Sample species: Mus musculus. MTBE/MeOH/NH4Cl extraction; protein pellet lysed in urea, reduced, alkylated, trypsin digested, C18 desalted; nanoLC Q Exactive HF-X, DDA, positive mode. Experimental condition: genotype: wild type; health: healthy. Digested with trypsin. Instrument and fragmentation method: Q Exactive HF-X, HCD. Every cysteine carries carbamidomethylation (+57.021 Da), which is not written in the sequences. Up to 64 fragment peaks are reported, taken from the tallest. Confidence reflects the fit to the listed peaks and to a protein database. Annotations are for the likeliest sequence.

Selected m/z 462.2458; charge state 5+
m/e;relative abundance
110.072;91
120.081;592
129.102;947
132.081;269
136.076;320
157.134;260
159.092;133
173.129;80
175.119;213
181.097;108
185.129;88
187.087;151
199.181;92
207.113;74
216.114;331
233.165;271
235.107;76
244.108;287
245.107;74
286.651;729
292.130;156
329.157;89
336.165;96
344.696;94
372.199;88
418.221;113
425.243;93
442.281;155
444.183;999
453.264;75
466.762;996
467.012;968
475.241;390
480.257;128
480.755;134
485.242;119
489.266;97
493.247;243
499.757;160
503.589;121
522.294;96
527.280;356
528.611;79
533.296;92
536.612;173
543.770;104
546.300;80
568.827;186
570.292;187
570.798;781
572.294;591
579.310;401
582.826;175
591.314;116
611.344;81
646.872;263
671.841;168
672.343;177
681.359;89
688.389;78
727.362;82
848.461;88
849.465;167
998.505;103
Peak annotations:
  120.081 imm. F
  159.092 imm. W
  175.119 y1+
  286.651 y5++
  329.157 b3+
  336.165 b6++
  418.221 y3+
  444.183 b4+
  475.241 y4+
  503.589 b13+++
  522.294 y9++
  536.612 b14+++
  546.300 y14+++
  572.294 y5+
  579.310 b15+++
  672.343 b12-H2O++
Call: RGDDARPGPWRPFVKPGGWR (0.99)
Modifications: none
Chemical formula: C105H155N35O25
Precursor error: -0.3 ppm
Explained intensity: 33%
Backbone bonds with an ion: 10 of 19
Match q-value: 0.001
From protein: Eukaryotic translation initiation factor 3 subunit A (Eif3a, P23116)
Location: 1121-1140
Protein's organism: Mus musculus
Neutral mass: 2306.193 Da